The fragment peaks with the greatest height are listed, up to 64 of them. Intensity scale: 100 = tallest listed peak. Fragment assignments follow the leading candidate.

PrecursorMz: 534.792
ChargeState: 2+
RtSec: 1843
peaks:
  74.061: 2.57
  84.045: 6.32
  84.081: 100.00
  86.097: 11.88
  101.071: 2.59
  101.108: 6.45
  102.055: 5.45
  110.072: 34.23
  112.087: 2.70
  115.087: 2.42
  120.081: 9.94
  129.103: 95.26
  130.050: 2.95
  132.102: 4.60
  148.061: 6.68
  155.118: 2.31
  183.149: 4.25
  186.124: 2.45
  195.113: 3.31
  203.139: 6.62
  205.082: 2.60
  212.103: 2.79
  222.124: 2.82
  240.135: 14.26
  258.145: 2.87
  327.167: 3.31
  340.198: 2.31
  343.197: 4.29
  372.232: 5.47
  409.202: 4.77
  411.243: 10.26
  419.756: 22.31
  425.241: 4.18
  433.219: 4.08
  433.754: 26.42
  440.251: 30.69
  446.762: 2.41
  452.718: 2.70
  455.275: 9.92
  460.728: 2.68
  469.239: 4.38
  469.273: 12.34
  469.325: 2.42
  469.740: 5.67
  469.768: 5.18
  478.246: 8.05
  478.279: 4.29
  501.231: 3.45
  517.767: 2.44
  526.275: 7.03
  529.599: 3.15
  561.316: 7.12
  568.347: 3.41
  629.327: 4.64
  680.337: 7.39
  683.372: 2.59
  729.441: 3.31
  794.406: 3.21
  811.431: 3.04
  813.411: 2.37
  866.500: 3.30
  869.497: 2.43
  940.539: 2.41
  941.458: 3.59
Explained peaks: y1 +L (132.102), y3 +PN (343.197), y4 +P (440.251), y5 +K (568.347), y6 +D (683.372), y7 +Q (811.431), b2 +KE (258.145), b4 +QD (501.231), b5 +K (629.327), b8^2 +PPN (469.239), y7-NH3 (794.406), b2-H2O (240.135), b8-NH3^2 (460.728), a1 (101.108), precursor-NH3^2 (526.275), E-H2O immonium (84.045), K-NH3 immonium (84.081), L/I immonium (86.097), Q immonium (101.071), E immonium (102.055)
Likeliest peptide: KEQDKPPNL
Assignment confidence: firm
Modifications: none; Intensity explained: 39%; Cleavages seen: 6 of 8; Source protein: Peptidyl-prolyl cis-trans isomerase-like 4 (PPIL4, Q8WUA2); Location: 341-349; Neutral mass: 1067.569 Da; Order not shown by the fragments: K1-E2, P7-N8
Likely co-fragmented peptide: KAIRPYHAL/2 at m/z 534.82, with y2 (203.139), y3 (340.198), b4 (469.325), b6 (729.441), b7 (866.500), y7 (869.497), y8 (940.539)

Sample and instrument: In terms of species, the sample is from Homo sapiens. The sample: strain: HAP1; material: cultured cells; extract: HLA class I immunopeptides (W6/32 immunoprecipitation). The samples were not digested with a protease. The peptide ions were fragmented by HCD; the mass spectrometer was Q Exactive HF.